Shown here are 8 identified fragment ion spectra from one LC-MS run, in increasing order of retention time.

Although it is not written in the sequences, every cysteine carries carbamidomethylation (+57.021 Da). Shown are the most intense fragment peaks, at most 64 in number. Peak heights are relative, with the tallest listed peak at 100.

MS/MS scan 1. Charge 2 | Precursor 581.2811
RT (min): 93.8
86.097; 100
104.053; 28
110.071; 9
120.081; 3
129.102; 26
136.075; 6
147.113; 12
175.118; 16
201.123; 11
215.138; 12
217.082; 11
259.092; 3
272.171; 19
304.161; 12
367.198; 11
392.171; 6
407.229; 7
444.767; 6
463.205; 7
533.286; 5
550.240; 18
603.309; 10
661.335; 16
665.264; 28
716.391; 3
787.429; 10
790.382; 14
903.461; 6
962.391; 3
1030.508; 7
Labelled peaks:
- 175.118: y1
- 272.171: y2
- 533.286: y4
- 661.335: y5
- 790.382: y6
- 903.461: y7
- 259.092: b2
- 86.097: imm L/I
- 120.081: imm F
Proposed peptide: EELEQNFPR (firm, 99%)
Modified residues: none; Cleavages seen: 6 of 8; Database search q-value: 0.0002; Organism: Pseudomonas putida; Precursor neutral mass: 1160.548 Da

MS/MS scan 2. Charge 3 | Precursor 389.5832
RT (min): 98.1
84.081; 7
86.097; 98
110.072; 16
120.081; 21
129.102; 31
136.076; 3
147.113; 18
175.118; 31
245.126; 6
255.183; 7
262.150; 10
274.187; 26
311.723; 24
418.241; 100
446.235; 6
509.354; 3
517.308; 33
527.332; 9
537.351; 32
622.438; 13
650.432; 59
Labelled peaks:
- 175.118: y1
- 262.150: y2
- 418.241: y4
- 517.308: y5
- 527.332: y10^2+
- 537.351: b5
- 650.432: b6
- 245.126: y2-NH3
- 509.354: a5
- 622.438: a6
- 86.097: imm L/I
Proposed peptide: LGRPLLVGVSR (firm, 99%)
Modified residues: none; Cleavages seen: 6 of 10; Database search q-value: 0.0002; Organism: Pseudomonas putida; Precursor neutral mass: 1165.728 Da

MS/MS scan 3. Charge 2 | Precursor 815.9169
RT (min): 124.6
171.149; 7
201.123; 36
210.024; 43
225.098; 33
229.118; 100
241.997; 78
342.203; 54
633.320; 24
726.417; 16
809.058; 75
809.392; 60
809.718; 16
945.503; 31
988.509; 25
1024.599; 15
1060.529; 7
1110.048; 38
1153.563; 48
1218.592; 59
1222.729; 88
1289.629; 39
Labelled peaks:
- 633.320: y5
- 945.503: y9
- 1060.529: y10
- 1218.592: y12
- 1289.629: y13
- 229.118: b2
- 342.203: b3
- 201.123: a2
Proposed peptide: DLLAGTDGAAIEQQTK (good, 90%)
Modified residues: none; Cleavages seen: 6 of 15; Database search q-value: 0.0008; Organism: Pseudomonas putida; Precursor neutral mass: 1629.819 Da

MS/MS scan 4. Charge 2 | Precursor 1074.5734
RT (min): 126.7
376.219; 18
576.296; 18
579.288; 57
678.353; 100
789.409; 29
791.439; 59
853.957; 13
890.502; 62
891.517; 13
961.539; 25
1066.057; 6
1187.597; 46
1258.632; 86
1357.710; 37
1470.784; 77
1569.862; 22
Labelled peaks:
- 376.219: y4
- 576.296: y6
- 789.409: y9
- 1187.597: y13
- 1258.632: y14
- 1357.710: y15
- 1470.784: y16
- 1569.862: y17
- 853.957: y18^2+
- 579.288: b6
- 678.353: b7
- 791.439: b8
- 890.502: b9
- 961.539: b10
- 1066.057: p-NH3^2+
Proposed peptide: IGGDVHVLVAGQNVGGVAESAAK (good, 90%)
Modified residues: none; Cleavages seen: 9 of 22; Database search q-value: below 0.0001; Organism: Pseudomonas putida; Precursor neutral mass: 2147.132 Da

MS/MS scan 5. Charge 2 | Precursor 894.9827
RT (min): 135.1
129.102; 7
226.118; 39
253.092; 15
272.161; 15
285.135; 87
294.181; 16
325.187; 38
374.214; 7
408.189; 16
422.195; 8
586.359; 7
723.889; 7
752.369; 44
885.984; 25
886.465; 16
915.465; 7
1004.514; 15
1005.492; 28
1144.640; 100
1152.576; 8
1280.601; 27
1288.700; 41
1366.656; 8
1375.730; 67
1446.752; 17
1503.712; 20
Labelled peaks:
- 374.214: y3
- 1144.640: y10
- 1288.700: y12
- 1375.730: y13
- 723.889: y14^2+
- 272.161: b3
- 325.187: b4-H2O
- 885.984: p-H2O^2+
- 886.465: p-NH3^2+
Proposed peptide: GLTAASGSPAFKDLVAQR (good, 90%)
Modified residues: none; Cleavages seen: 6 of 17; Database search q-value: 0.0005; Organism: Pseudomonas putida; Precursor neutral mass: 1787.951 Da

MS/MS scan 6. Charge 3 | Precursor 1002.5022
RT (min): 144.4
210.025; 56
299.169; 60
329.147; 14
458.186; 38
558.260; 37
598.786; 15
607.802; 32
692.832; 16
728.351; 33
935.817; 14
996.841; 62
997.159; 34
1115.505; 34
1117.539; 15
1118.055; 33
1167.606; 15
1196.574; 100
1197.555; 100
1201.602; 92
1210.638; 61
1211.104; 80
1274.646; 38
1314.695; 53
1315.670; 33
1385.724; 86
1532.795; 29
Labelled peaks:
- 1201.602: y10
- 1314.695: y11
- 1385.724: y12
- 1532.795: y13
- 1117.539: y20^2+
- 1210.638: y22^2+
- 1274.646: y23^2+
- 329.147: b3
- 458.186: b4
- 1115.505: b10
- 558.260: b10^2+
- 607.802: b11^2+
- 1196.574: b11-H2O
- 1197.555: b11-NH3
- 598.786: b11-H2O^2+
- 692.832: b13-H2O^2+
- 728.351: b14-H2O^2+
- 996.841: p-NH3^3+
- 299.169: internal ALN
Proposed peptide: AEQEKSVDVEVTSAFALNQEQQDKLAK (good, 90%)
Modified residues: none; Cleavages seen: 10 of 26; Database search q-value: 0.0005; Organism: Pseudomonas putida; Precursor neutral mass: 3004.485 Da

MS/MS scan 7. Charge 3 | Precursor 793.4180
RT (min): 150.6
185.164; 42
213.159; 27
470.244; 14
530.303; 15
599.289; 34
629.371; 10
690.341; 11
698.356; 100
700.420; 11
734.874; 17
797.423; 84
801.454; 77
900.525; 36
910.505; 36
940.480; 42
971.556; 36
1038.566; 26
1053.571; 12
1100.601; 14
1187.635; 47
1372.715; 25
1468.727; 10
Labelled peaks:
- 470.244: y4
- 599.289: y5
- 698.356: y6
- 797.423: y7
- 910.505: y8
- 1038.566: y10
- 940.480: b9
- 1053.571: b10
- 1468.727: b15
- 734.874: b15^2+
- 690.341: b14-H2O^2+
Proposed peptide: EALQRGEGVLADTGALVVETGHR (good, 90%)
Modified residues: none; Cleavages seen: 8 of 22; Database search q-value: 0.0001; Organism: Pseudomonas putida; Precursor neutral mass: 2377.232 Da
Looks chimeric with: VIGQSEAVTAVANAVR (2+, m/z 792.94): b2 213.159, y5 530.303, y6 629.371, y8 801.454, y9 900.525, y10 971.556, y11 1100.601, y12 1187.635, y14 1372.715

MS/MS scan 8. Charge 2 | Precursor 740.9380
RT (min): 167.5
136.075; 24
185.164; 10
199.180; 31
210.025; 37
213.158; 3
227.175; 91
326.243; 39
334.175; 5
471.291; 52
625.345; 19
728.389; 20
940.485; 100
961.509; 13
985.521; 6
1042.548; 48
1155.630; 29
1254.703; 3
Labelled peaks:
- 471.291: y4
- 728.389: y7
- 985.521: y10
- 1042.548: y11
- 1155.630: y12
- 1254.703: y13
- 227.175: b2
- 326.243: b3
- 199.180: a2
- 185.164: internal LV-CO
- 213.158: internal LV
Proposed peptide: LLVLGGSLGAEPLNK (good, 90%)
Modified residues: none; Cleavages seen: 6 of 14; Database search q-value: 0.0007; Organism: Pseudomonas putida; Precursor neutral mass: 1479.861 Da

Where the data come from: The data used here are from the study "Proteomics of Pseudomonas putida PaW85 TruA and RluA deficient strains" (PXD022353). The sample material stems from Pseudomonas putida KT2440. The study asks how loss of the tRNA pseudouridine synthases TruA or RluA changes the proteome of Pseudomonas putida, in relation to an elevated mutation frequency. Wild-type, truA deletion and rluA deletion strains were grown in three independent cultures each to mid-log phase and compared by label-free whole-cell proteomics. Proteins were proteolysed with trypsin. Acquisition was done on LTQ Orbitrap XL.